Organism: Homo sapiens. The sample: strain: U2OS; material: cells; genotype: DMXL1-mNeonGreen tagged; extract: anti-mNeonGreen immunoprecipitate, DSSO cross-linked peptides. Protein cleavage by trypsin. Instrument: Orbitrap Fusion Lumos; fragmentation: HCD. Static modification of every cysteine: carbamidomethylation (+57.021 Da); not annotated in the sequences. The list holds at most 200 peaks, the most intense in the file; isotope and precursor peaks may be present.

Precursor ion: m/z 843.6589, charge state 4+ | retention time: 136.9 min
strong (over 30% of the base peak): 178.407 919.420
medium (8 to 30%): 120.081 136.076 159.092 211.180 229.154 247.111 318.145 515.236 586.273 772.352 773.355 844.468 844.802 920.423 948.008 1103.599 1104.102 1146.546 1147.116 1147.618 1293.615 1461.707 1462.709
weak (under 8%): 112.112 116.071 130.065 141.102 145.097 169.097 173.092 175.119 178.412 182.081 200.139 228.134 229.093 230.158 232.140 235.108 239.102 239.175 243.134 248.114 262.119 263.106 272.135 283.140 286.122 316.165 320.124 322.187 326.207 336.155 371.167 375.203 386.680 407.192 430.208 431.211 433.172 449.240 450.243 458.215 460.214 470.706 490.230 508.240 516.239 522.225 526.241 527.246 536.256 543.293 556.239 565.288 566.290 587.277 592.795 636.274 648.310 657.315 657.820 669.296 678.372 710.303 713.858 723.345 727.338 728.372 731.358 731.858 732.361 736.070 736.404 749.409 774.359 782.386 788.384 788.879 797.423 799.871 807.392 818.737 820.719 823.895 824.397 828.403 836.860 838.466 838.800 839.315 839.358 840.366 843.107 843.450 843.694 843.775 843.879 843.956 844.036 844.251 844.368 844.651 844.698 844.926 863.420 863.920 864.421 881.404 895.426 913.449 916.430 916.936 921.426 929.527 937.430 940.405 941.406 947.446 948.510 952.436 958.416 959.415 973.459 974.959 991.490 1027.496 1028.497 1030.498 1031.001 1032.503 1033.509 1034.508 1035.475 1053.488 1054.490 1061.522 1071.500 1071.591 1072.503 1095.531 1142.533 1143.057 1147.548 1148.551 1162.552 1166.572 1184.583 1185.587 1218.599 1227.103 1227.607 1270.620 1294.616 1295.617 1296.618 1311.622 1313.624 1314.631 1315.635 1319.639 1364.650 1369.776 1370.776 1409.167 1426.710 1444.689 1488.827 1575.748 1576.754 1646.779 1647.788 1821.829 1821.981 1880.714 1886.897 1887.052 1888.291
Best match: ATYATSDFTLLELNNAANPAFNLFWAGWD[Dehydrated]R, 0.90
Modifications: dehydration on D29
Formula: C157H219N39O45
Bonds covered: 25 of 29
From protein: Protease 1 (P15636)
Protein's organism: Achromobacter lyticus
Neutral mass: 3370.606 Da
Order not shown by the fragments: A1-T2, S6-D7, F8-T9, N15-A16
Peak annotations: 120.081 immonium F, 136.076 immonium Y, 141.102 internal-PA-CO, 145.097 a2, 159.092 immonium W, 169.097 internal-PA, 173.092 b2, 175.119 y1, 200.139 internal-LN-CO, 228.134 internal-LN, 229.093 internal-NN, 235.108 internal-YA, 243.134 internal-LE, 262.119 internal-FN, 272.135 y2, 283.140 internal-ANP, 316.165 internal-PAF, 318.145 b3-H2O, 336.155 b3, 371.167 internal-NNAA, 375.203 internal-FNL, 386.680 y6²⁺, 407.192 b4, 430.208 internal-NPAF, 431.211 internal-NPAF 13C, 458.215 y3, 460.214 y7²⁺, 490.230 b5-H2O, 508.240 b5, 515.236 y4, 516.239 y4 13C, 543.293 internal-PAFNL, 586.273 y5, 587.277 y5 13C, 710.303 b7, 731.358 y12²⁺, 731.858 y12²⁺ 13C, 732.361 y12²⁺ 13C2, 772.352 y6, 773.355 y6 13C, 774.359 y6 13C2, 788.384 y13²⁺, 788.879 y13²⁺ 13C, 823.895 y14²⁺, 824.397 y14²⁺ 13C, 839.358 b8-H2O, 840.366 b8-H2O 13C, 916.430 y16²⁺, 916.936 y16²⁺ 13C, 919.420 y7, 920.423 y7 13C, 921.426 y7 13C2, 940.405 b9-H2O, 941.406 b9-H2O 13C, 958.416 b9, 959.415 b9 13C, 973.459 y17²⁺, 1032.503 y8, 1033.509 y8 13C, 1034.508 y8 13C2, 1053.488 b10-H2O, 1054.490 b10-H2O 13C, 1071.500 b10, 1072.503 b10 13C, 1146.546 y9, 1147.548 y9 13C, 1148.551 y9 13C2, 1166.572 b11-H2O, 1184.583 b11, 1185.587 b11 13C, 1293.615 y10, 1294.616 y10 13C, 1295.617 y10 13C2, 1296.618 y10 13C3, 1313.624 b12, 1314.631 b12 13C, 1315.635 b12 13C2, 1364.650 y11, 1426.710 b13, 1444.689 y12-NH3, 1461.707 y12, 1462.709 y12 13C, 1575.748 y13, 1576.754 y13 13C, 1646.779 y14, 1647.788 y14 13C